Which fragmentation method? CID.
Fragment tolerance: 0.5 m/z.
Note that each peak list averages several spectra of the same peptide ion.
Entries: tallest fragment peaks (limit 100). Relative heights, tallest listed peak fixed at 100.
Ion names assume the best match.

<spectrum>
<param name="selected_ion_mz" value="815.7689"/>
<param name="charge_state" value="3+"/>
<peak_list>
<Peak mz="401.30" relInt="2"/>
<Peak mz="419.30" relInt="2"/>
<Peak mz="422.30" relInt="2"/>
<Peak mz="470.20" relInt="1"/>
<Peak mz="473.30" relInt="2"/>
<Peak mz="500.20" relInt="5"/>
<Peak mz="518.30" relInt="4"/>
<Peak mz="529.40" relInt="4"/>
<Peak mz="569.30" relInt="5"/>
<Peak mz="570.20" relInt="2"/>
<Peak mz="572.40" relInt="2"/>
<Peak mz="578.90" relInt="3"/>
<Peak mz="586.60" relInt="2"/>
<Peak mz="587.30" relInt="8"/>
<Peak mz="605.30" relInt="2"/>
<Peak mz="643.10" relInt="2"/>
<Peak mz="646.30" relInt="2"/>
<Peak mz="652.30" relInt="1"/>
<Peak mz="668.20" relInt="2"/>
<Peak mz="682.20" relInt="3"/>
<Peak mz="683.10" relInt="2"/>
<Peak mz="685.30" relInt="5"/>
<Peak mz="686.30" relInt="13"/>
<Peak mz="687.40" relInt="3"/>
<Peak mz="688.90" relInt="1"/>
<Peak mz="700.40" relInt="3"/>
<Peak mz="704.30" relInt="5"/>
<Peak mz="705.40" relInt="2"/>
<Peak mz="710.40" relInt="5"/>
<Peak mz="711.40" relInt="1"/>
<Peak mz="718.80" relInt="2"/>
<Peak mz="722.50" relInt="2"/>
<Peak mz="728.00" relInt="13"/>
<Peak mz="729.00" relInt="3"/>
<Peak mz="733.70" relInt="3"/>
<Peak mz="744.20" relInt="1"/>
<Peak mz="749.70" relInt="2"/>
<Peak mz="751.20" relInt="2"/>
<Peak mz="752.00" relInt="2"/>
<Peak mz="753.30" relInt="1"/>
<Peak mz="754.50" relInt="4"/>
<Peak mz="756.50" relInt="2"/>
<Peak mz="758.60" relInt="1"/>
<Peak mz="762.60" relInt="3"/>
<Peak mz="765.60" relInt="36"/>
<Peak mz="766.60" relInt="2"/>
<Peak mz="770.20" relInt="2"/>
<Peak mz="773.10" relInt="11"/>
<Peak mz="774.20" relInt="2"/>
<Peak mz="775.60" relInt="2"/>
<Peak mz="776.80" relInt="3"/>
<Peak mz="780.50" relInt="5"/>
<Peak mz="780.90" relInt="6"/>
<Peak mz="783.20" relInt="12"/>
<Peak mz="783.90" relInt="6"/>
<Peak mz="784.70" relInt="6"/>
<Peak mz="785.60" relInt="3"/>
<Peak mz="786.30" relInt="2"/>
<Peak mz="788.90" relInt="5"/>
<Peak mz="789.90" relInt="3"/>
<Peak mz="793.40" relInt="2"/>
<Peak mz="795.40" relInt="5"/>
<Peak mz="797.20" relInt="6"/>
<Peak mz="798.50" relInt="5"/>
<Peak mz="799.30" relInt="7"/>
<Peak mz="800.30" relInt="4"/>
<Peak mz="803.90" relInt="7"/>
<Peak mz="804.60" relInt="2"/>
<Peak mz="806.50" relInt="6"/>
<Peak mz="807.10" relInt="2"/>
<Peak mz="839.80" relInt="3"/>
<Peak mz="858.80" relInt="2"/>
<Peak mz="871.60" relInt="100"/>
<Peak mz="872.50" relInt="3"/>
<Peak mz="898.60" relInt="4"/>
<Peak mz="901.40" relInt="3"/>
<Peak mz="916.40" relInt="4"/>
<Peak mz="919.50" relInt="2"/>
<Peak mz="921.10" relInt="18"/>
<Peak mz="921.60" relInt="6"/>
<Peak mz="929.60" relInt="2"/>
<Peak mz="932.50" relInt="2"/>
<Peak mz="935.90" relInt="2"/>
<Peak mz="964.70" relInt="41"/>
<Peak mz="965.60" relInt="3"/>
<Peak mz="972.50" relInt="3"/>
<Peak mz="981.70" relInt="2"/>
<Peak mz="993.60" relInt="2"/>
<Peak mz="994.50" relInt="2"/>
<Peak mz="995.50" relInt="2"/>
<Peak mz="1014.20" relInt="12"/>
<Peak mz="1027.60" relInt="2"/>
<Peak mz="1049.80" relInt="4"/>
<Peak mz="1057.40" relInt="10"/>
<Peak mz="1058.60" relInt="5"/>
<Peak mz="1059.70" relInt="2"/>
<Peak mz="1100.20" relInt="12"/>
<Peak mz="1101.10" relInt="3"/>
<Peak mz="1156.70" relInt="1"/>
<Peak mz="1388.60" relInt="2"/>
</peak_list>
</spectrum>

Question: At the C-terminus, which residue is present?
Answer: K, that is, lysine.

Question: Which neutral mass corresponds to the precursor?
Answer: The m/z less the proton mass (1.00728), all multiplied by 3, is 2444.285 Da.

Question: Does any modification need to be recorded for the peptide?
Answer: Yes. Modification entry: oxidation on M11 and oxidation on M21.

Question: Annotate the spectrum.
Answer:
y6: 710.40
y9: 1057.40
y13²⁺: 765.60
y15²⁺: 871.60
y16²⁺: 921.10
y17²⁺: 964.70
y18²⁺: 1014.20
y19²⁺: 1049.80
y20²⁺: 1100.20
y21³⁺: 783.20
b5: 518.30
b6: 605.30
b7: 704.30
y20-H2O³⁺: 728.00
b6-H2O: 587.30
b9-H2O: 898.60
b7-H2O or b13-H2O²⁺: 686.30
b7 isotope: 705.40
y6 isotope: 711.40
y9 isotope: 1058.60

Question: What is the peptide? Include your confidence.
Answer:
1) VFTAVSVIVPM(ox)EVPIHPGYVM(ox)K 0.99

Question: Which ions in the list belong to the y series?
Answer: y6, y9, y13, y15, y16, y17, y18, y19, y20 and y21.